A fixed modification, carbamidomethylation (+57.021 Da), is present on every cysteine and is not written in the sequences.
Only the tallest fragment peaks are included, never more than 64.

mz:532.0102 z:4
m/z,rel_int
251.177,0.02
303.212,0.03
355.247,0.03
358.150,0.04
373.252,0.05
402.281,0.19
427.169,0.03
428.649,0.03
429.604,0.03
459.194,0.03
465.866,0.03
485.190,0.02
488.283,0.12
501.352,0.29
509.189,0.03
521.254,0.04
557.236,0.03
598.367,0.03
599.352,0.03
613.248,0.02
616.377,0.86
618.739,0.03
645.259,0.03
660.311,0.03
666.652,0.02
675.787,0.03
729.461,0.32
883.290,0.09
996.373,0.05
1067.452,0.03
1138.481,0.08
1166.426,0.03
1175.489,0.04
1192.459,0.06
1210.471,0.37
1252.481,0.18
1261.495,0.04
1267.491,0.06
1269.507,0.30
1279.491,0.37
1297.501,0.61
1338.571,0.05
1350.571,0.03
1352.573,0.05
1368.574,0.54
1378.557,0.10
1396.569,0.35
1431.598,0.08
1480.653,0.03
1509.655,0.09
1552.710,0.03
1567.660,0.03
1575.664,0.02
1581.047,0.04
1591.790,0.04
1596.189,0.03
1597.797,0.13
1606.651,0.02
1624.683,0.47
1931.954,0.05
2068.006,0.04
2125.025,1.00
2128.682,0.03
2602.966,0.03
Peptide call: not identified
Observed mass: 2124.012 Da

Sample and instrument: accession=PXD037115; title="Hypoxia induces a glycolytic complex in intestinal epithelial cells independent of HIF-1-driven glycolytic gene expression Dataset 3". This sample is of Homo sapiens origin. Sample details: strain: Caco-2; material: cells. Proteins were digested with trypsin. Instrument for these spectra: Q Exactive. Processing: isotope clusters collapsed and converted to charge 1; other peaks left as measured.